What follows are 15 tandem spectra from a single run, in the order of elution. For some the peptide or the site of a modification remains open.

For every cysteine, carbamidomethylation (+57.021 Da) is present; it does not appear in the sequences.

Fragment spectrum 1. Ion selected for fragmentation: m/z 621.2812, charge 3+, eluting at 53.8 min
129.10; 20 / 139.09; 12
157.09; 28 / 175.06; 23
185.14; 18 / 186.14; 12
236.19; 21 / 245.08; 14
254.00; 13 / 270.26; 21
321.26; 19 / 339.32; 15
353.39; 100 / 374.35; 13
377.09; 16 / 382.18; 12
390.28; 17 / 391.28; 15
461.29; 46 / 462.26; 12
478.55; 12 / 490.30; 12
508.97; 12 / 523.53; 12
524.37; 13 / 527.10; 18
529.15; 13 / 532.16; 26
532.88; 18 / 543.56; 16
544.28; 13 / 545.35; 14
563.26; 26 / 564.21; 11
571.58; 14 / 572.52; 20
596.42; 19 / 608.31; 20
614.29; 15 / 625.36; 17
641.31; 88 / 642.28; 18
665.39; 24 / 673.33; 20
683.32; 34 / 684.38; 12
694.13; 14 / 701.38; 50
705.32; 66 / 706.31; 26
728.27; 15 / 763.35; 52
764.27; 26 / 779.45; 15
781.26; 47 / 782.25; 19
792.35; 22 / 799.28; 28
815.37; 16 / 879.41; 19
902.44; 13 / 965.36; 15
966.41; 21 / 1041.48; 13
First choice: RLS(ph)TSSSPSSSPM(ox)SAQR
Estimated probability: 40%
Not ruled out: RLSTSSS(ph)PSSSPM(ox)SAQR, probability 20%; RLSTS(ph)SSPSSSPM(ox)SAQR, probability 15%; RLSTSS(ph)SPSSSPM(ox)SAQR, probability 15%
Neutral mass: 1860.822 Da
Assignments (top candidate):
y6 2+ 353.39
y6 705.32
b13 2+ or b7-H3PO4 701.38
b7-H2O 781.26
y4 461.29
y1-H2O 157.09
b7 799.28
y6 iso1 706.31
y10 2+ 532.16
y1 175.06
y7 792.35
b2 270.26
y9 966.41
a1 129.10
y5 608.31
y8 879.41
b5 625.36
b9-H2O 965.36
b6-H3PO4 614.29
y3 374.35
y4 iso1 462.26

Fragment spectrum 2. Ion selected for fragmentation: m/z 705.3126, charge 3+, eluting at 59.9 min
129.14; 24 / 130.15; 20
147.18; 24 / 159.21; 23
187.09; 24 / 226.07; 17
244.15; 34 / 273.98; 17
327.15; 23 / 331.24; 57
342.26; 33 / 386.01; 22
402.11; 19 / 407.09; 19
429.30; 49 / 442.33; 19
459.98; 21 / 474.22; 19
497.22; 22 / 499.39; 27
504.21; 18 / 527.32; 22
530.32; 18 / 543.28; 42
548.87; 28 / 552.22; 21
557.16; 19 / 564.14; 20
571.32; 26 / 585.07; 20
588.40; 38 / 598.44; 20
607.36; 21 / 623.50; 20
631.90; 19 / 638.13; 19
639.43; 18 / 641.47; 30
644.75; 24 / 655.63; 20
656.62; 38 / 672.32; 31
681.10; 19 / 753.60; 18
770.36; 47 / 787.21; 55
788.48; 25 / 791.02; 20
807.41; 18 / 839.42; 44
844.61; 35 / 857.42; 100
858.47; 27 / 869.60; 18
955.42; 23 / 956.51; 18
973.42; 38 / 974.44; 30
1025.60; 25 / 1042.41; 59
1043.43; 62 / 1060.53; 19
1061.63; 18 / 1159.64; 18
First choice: RANSNEDGESVSS(ph)IQESPK
Estimated probability: 65%
Not ruled out: RANSNEDGESVS(ph)SIQESPK, probability 30%
Neutral mass: 2112.916 Da
Assignments (top candidate):
y8-H3PO4 857.42
b10-H2O 1042.41
y3 331.24
b7 787.21
b4 429.30
y7-H3PO4 or b7-NH3 770.36
b5 543.28
y5 588.40
b9 973.42
y2 244.15
b3 342.26
b6 672.32
b9 iso1 974.44
y8-H3PO4 iso1 858.47
a1 or y1-H2O 129.14
y1 147.18
y8 955.42
b10 1060.53
b11 1159.64

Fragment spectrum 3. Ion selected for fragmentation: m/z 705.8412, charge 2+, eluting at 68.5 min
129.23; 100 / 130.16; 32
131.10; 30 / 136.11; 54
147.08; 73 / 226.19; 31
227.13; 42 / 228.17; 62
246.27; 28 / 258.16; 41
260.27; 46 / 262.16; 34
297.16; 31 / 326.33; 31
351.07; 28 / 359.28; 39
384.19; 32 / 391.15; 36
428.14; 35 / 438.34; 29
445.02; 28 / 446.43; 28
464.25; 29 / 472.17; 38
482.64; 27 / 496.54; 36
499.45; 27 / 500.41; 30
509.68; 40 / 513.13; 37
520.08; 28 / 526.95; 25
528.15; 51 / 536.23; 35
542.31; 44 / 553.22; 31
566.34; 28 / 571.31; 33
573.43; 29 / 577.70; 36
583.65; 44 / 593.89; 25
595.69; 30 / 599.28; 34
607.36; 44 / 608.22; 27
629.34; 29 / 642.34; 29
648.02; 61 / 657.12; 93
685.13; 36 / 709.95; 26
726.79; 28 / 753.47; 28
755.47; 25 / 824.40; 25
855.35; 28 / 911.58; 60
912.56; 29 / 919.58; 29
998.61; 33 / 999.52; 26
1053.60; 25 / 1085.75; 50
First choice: SAS(ph)SSSTINHVLK
Estimated probability: 55%
Not ruled out: S(ph)ASSSSTINHVLK, probability 20%; SASS(ph)SSTINHVLK, probability 20%
Neutral mass: 1409.668 Da
Assignments (top candidate):
y1-H2O 129.23
precursor-H3PO4 2+ 657.12
y1 147.08
b3-H3PO4 228.17
y8 911.58
y10 1085.75
y2 260.27
y3 359.28
y4 496.54
y9 998.61
b3 326.33
y8 iso1 912.56
y9 iso1 999.52
b10 2+ 526.95
b11-H3PO4 1053.60
y7 824.40

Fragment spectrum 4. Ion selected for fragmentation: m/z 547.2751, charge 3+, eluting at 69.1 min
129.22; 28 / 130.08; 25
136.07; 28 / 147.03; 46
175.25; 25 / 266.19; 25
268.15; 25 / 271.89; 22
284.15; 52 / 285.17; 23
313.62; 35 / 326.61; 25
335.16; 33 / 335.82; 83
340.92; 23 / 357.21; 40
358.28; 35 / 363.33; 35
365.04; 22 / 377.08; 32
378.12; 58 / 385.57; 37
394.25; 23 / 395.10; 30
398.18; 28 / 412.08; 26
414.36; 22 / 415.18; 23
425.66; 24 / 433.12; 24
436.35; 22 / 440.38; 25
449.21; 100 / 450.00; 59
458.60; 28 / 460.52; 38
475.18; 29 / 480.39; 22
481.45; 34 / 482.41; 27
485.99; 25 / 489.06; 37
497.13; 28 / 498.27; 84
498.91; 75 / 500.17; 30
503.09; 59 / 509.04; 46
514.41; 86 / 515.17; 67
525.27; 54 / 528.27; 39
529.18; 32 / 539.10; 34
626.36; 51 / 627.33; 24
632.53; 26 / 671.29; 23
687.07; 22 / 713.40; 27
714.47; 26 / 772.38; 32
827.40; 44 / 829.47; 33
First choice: QRLFST(ph)GGSTLQHK
Estimated probability: 55%
Not ruled out: QRLFS(ph)TGGSTLQHK, probability 45%
Neutral mass: 1638.803 Da
Assignments (top candidate):
precursor-H3PO4 3+ 514.41
y4 525.27
y2 284.15
y5 626.36
y1 147.03
y8 827.40
y7 2+ 385.57
b7-H3PO4 772.38
b3 398.18
y6 713.40
y3 412.08
b2-NH3 268.15
y5 iso1 627.33
b8-H3PO4 2+ or y11 3+ 415.18
y8 2+ 414.36

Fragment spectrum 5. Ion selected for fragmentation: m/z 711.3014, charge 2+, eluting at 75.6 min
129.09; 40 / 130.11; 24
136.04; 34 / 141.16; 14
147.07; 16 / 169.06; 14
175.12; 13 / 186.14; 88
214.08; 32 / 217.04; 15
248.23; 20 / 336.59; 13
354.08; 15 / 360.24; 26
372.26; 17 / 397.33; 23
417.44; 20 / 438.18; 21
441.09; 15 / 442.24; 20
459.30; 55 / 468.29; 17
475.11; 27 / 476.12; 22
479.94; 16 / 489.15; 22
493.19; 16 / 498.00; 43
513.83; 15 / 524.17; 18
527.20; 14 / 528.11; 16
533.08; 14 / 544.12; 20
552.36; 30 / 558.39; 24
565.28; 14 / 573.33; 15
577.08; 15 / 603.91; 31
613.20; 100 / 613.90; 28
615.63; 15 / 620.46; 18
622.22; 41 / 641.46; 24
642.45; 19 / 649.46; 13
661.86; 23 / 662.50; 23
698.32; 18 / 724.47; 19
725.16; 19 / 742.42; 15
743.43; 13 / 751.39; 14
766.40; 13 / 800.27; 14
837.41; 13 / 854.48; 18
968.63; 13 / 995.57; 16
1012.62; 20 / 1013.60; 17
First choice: NVNS(ph)STT(ph)VVNAR
Estimated probability: 35%
Not ruled out: NVNS(ph)S(ph)TTVVNAR, probability 20%; NVNS(ph)ST(ph)TVVNAR, probability 20%; NVNSS(ph)TT(ph)VVNAR, probability 15%
Neutral mass: 1420.588 Da
Assignments (top candidate):
a2 186.14
y4 459.30
b2 214.08
y3 360.24
y6-H3PO4 641.46
y5 558.39
b4-H3PO4 397.33
precursor-H3PO4 2+ 662.50
y4-NH3 442.24
y7-H3PO4 742.42
b5-NH3 565.28
y1 175.12
b7-H3PO4 766.40

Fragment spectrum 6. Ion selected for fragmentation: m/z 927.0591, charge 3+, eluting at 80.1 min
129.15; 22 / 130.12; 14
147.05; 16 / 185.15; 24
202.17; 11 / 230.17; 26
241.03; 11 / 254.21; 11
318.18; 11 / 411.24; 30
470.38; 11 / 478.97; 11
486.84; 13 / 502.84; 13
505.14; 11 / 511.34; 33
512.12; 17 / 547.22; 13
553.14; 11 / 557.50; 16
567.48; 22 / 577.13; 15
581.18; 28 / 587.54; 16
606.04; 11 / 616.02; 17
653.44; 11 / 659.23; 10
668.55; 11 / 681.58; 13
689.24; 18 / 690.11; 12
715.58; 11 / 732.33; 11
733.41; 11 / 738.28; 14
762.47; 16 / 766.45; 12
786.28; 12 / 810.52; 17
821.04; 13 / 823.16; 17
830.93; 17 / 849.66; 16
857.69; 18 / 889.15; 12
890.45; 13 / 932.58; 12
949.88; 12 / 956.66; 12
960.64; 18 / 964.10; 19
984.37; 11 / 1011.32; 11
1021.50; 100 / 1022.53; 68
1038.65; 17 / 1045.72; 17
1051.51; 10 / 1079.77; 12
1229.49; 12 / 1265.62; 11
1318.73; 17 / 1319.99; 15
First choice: HDASSS(ph)PSSSPSSS(ph)PSIPNNDAVHVR
Estimated probability: 10%
Not ruled out: HDASSSPSSS(ph)PSSS(ph)PSIPNNDAVHVR, probability 5%; HDAS(ph)SSPSSSPSSS(ph)PSIPNNDAVHVR, probability 5%; HDASS(ph)SPSSSPSSS(ph)PSIPNNDAVHVR, probability 5%
Neutral mass: 2778.155 Da
Assignments (top candidate):
y9 1021.50
y9 iso1 1022.53
y9 2+ 511.34
y3 or b4 411.24
y19-H3PO4 2+ 960.64
y7 810.52
y12 1318.73
b7 762.47

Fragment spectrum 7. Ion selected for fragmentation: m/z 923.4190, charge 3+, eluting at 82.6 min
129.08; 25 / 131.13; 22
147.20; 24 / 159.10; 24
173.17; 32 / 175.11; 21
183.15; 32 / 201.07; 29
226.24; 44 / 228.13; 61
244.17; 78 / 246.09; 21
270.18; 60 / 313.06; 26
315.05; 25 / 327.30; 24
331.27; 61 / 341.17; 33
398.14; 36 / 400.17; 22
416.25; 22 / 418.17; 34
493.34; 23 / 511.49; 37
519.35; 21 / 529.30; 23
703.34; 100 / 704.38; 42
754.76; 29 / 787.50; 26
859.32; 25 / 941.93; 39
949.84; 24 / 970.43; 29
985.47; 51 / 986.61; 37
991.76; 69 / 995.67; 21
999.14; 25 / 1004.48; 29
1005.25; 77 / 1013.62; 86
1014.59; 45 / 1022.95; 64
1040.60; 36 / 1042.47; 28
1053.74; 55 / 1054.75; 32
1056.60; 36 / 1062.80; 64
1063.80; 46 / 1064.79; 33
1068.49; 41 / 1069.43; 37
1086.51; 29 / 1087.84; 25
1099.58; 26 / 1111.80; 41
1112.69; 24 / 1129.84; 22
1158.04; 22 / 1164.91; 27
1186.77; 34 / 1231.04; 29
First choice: ISSASTPQT(ph)SQGRFTAPTS(ph)PSTSSPK
Estimated probability: 25%
Not ruled out: ISSAST(ph)PQTSQGRFTAPTS(ph)PSTSSPK, probability 15%; ISS(ph)ASTPQTSQGRFTAPTS(ph)PSTSSPK, probability 10%; ISSASTPQTS(ph)QGRFTAPTS(ph)PSTSSPK, probability 5%
Neutral mass: 2767.235 Da
Assignments (top candidate):
y7 703.34
y2 244.17
y19 2+ or y20-H3PO4 2+ 1062.80
y3 331.27
b3-H2O 270.18
y2-H2O 226.24
y7 iso1 704.38
y20 2+ 1111.80
y10 1068.49
b10 1040.60
y4 418.17
b4-H2O 341.17
b2-H2O 183.15
a2 173.17
b2 201.07
y10-H3PO4 970.43
y18 2+ 999.14
y1-H2O 129.08
b18 2+ or y18-H3PO4 2+ 949.84
y1 147.20
b6-H2O 529.30
y4-H2O 400.17
y5 519.35

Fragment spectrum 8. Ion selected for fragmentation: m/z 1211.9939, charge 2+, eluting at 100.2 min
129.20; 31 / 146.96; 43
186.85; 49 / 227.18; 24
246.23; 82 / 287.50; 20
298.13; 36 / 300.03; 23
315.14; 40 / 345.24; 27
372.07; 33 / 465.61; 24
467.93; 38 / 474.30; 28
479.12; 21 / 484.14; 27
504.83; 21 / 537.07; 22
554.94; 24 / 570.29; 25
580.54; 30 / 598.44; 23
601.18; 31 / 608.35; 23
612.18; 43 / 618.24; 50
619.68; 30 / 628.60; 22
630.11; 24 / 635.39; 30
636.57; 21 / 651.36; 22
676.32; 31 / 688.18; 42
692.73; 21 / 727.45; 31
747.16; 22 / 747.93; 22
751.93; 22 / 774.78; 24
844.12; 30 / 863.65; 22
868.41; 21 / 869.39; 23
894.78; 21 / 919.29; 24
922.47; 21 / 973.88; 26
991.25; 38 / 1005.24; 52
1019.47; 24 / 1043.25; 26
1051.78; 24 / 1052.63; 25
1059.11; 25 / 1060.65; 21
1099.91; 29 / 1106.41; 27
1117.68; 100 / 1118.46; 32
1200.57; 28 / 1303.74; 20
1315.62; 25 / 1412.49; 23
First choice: DAQGEEST(ph)INT(ph)PTGDESGEVVK
Estimated probability: 45%
Not ruled out: DAQGEES(ph)TINT(ph)PTGDESGEVVK, probability 40%; DAQGEES(ph)T(ph)INTPTGDESGEVVK, probability 10%
Neutral mass: 2421.973 Da
Assignments (top candidate):
y11 1117.68
y2 246.23
y6 618.24
b2 186.85
y1 146.96
b6-H2O 612.18
b3 315.14
b3-NH3 298.13
b4 372.07
y1-H2O 129.20
y12-H3PO4 1200.57
y4 474.30
b5-NH3 484.14
y3 345.24
b6 630.11
y9 919.29
y13 1412.49
y7 747.16

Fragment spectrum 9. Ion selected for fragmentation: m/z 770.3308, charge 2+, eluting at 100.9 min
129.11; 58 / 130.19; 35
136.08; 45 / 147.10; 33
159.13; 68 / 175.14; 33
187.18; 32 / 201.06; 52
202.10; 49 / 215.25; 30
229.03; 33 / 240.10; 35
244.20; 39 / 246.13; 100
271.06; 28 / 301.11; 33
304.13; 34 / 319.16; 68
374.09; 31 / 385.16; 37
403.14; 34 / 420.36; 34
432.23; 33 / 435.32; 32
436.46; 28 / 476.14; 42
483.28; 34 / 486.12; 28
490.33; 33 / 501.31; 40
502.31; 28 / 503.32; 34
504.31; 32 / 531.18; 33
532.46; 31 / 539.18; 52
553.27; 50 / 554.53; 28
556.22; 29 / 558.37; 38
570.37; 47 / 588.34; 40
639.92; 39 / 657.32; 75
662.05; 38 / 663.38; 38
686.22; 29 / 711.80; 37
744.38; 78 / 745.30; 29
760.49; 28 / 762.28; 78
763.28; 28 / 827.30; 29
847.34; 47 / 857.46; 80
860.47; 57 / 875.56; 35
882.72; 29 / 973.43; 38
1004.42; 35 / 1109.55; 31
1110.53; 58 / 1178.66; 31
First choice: MNSSFLSSSS(ph)IGDK
Estimated probability: 60%
Not ruled out: MNSSFLSSS(ph)SIGDK, probability 35%
Neutral mass: 1538.647 Da
Assignments (top candidate):
b2 246.13
y3 319.16
y1-H2O 129.11
y8 860.47
y6-H3PO4 588.34
y5-H3PO4 501.31
y9 973.43
y9-H3PO4 875.56
b4-NH3 403.14
b4 420.36
y1 147.10
y4 432.23
y11-H3PO4 1109.55
y6 686.22

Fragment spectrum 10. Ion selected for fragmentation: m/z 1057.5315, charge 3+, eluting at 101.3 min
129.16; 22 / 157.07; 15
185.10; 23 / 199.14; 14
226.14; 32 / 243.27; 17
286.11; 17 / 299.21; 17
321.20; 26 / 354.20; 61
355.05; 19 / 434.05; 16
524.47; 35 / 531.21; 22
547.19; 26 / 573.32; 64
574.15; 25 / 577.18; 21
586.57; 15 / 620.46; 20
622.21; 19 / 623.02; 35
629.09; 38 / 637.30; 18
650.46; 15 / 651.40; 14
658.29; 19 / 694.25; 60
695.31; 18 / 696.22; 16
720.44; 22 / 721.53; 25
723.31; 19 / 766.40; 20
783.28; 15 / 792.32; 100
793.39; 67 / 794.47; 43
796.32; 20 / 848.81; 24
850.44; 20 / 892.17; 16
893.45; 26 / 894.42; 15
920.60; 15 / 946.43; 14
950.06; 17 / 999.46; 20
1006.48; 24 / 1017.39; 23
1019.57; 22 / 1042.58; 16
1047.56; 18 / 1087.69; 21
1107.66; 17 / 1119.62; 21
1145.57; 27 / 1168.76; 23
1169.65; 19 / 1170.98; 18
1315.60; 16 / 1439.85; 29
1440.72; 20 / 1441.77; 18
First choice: RS(ph)SFAYPQQVAITTTPSSPNSSHVLLSSK
Estimated probability: 60%
Not ruled out: RSS(ph)FAYPQQVAITTTPSSPNSSHVLLSSK, probability 35%
Neutral mass: 3169.573 Da
Assignments (top candidate):
b6 792.32
b9 2+ 573.32
b6-H3PO4 694.25
b5 629.09
b10 2+ 623.02
b9-H3PO4 2+ 524.47
b2-H3PO4 226.14
y14 1439.85
b9 or b22-H3PO4 2+ 1145.57
y3 321.20
y5 547.19
b8 1017.39
y11 1168.76
a1 or y1-H2O 129.16
b5-H3PO4 531.21
y14 2+ 720.44
y14 iso1 1440.72
b8-H2O 999.46
b11 2+ 658.29
y11 iso1 1169.65
b9-H3PO4 1047.56
b6-H3PO4 iso1 695.31
b20 2+ 1107.66
y4 434.05
b11 1315.60
y7 783.28
b3-H3PO4 2+ 157.07

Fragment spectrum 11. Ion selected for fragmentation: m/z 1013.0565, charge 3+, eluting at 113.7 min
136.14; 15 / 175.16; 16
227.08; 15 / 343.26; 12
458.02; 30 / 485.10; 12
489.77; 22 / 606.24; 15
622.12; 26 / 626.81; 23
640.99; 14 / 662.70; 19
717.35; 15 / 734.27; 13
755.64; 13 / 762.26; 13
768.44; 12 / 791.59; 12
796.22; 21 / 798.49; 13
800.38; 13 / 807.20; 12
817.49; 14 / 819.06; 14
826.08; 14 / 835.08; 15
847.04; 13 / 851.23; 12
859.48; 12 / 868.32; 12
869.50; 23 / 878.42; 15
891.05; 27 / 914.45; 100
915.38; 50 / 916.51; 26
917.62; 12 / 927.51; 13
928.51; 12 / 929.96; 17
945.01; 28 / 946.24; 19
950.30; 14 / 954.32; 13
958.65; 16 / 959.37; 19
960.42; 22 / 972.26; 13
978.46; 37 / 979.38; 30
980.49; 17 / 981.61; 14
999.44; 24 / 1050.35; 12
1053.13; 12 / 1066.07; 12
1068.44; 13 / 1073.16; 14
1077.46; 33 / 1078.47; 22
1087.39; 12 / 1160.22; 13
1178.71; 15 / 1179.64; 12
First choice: S(ph)DEEHT(ph)FETADAGSSATYPM(ox)QCSALR
Estimated probability: 40%
Not ruled out: S(ph)DEEHTFETADAGSSATY(ph)PM(ox)QCSALR, probability 15%; S(ph)DEEHTFET(ph)ADAGSSATYPM(ox)QCSALR, probability 10%
Neutral mass: 3036.148 Da
Assignments (top candidate):
y8 978.46
y8 2+ 489.77
y8-H2O 960.42
b11-H3PO4 2+ 662.70
y1 175.16
imm Y 136.14
y6-NH3 717.35
y5 606.24
y6 734.27

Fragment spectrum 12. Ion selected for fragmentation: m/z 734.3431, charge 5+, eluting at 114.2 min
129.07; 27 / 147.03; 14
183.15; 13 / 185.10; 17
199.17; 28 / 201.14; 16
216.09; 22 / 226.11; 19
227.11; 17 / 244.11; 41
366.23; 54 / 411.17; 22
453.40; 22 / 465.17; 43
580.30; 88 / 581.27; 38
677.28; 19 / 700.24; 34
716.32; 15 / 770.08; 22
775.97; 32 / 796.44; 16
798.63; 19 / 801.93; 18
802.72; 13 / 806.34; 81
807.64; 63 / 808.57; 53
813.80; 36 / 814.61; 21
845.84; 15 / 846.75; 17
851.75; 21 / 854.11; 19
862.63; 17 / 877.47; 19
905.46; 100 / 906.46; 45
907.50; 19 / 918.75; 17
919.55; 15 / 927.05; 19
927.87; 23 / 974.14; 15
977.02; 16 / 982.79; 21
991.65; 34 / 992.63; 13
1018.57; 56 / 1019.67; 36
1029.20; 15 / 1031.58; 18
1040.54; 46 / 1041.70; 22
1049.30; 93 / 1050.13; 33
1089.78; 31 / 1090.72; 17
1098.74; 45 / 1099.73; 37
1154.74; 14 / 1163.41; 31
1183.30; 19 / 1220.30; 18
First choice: DLHVDPEVLLNEVDENEERQVNEDRHST(ph)EK
Estimated probability: 55%
Not ruled out: DLHVDPEVLLNEVDENEERQVNEDRHS(ph)TEK, probability 45%
Neutral mass: 3666.679 Da
Assignments (top candidate):
b8 905.46
b5 580.30
b7 806.34
b9 1018.57
b3 366.23
y16 2+ 1040.54
b8 iso1 906.46
b4 465.17
b5 iso1 581.27
b9 iso1 1019.67
y16-H3PO4 2+ 991.65
y1-H2O 129.07
b8 2+ 453.40
b6 677.28
y15-H3PO4 2+ 927.05
a8 877.47
y16-H2O 2+ 1031.58
y20-H3PO4 2+ 1220.30
a2 201.14
y1 147.03

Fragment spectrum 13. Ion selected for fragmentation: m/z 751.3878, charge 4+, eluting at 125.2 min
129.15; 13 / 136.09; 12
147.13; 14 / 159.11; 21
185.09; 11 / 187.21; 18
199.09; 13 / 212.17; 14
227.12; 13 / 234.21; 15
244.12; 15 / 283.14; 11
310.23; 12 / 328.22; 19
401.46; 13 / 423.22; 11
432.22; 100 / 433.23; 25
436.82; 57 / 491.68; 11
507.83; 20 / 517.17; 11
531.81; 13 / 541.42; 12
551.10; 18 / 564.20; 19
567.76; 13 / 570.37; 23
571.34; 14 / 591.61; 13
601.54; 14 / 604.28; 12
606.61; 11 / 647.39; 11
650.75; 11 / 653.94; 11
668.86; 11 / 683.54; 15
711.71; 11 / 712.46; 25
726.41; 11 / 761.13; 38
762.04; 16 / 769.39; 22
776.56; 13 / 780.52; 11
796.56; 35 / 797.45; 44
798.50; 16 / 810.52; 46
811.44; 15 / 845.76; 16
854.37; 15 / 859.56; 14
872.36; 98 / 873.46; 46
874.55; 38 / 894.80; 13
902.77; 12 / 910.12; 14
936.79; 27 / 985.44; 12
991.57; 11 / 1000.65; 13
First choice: RNSLVKVPT(ph)VGS(ph)YGVAGATLPETIPTSK
Estimated probability: 70%
Not ruled out: RNSLVKVPT(ph)VGSY(ph)GVAGATLPETIPTSK, probability 15%; RNSLVKVPTVGS(ph)Y(ph)GVAGATLPETIPTSK, probability 10%
Neutral mass: 3001.522 Da
Assignments (top candidate):
y4 432.22
y8 872.36
y8 2+ 436.82
y8 iso1 873.46
b7 797.45
b14-H3PO4 2+ 761.13
y4 iso1 433.23
b5 570.37
b7 iso1 798.50
y2 234.21
b18-H3PO4 2+ 910.12
b15 2+ 859.56
y1 147.13
a1 or y1-H2O 129.15
imm Y 136.09
y9 985.44

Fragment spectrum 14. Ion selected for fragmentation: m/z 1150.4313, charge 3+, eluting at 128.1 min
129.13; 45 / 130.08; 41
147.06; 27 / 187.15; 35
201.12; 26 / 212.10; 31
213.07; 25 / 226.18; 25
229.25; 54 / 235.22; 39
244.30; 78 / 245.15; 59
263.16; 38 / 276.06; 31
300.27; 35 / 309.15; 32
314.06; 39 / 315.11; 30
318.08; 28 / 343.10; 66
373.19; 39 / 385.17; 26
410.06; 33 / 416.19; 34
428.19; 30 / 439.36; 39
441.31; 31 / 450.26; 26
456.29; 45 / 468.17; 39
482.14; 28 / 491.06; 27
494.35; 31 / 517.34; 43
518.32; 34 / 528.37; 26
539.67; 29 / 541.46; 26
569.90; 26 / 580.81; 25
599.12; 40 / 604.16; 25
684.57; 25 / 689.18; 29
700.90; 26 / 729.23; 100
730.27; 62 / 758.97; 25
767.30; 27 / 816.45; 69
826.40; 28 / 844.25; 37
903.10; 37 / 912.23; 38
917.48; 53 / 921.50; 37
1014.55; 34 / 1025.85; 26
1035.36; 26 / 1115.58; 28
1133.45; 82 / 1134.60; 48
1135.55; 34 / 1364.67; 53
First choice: NNNINS(ph)NS(ph)DDDDDEFGDFQSETSPDTTAPK
Estimated probability: 65%
Not ruled out: NNNINSNS(ph)DDDDDEFGDFQS(ph)ETSPDTTAPK, probability 10%; NNNINS(ph)NSDDDDDEFGDFQS(ph)ETSPDTTAPK, probability 10%
Neutral mass: 3448.272 Da
Assignments (top candidate):
y7 729.23
y11 or b9 1133.45
y2 244.30
y8 816.45
b3 343.10
y7 iso1 730.27
b2 229.25
y9 917.48
b4 456.29
y1-H2O 129.13
y5 517.34
y4 416.19
y11-H2O 1115.58
y1 147.06
a2 201.12
b9-H3PO4 1035.36
y2-H2O 226.18

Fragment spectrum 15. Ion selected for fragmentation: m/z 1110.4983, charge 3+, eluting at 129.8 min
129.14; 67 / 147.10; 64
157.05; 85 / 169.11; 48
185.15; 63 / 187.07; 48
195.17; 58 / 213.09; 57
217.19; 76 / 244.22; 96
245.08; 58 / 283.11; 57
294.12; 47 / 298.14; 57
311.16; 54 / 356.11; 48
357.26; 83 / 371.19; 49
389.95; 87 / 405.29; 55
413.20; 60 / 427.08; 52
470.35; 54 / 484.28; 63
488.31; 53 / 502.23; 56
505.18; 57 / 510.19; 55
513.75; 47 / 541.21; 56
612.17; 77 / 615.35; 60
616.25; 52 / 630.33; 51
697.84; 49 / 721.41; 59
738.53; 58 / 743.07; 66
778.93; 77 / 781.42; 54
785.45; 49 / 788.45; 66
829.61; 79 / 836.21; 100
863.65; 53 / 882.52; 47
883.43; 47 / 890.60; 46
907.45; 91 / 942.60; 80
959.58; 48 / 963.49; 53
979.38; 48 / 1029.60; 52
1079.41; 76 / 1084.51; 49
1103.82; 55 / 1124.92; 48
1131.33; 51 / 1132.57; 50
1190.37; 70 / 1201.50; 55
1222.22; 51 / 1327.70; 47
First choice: AIIDADS(ph)ITQHPDFQQYLNTAADTDDNEK
Estimated probability: 60%
Not ruled out: AIIDADSIT(ph)QHPDFQQYLNTAADTDDNEK, probability 20%; AIIDADSITQHPDFQQY(ph)LNTAADTDDNEK, probability 10%; AIIDADSITQHPDFQQYLNT(ph)AADTDDNEK, probability 5%
Neutral mass: 3328.473 Da
Assignments (top candidate):
y7 836.21
y8 907.45
a2 157.05
y10 1079.41
y1-H2O 129.14
y1 147.10
b2 185.15
b5 484.28
b4 413.20
y6 721.41
y4 505.18
b3 298.14
b8-H3PO4 781.42
b17-H3PO4 2+ 963.49
y15 2+ 863.65

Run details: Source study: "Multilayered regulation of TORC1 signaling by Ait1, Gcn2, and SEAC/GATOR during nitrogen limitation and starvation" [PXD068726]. The sample comes from Saccharomyces cerevisiae. The peptides come from proteins digested with trypsin. The instrument was Orbitrap Fusion Lumos. The fragment scans are low resolution (about ±0.5 m/z).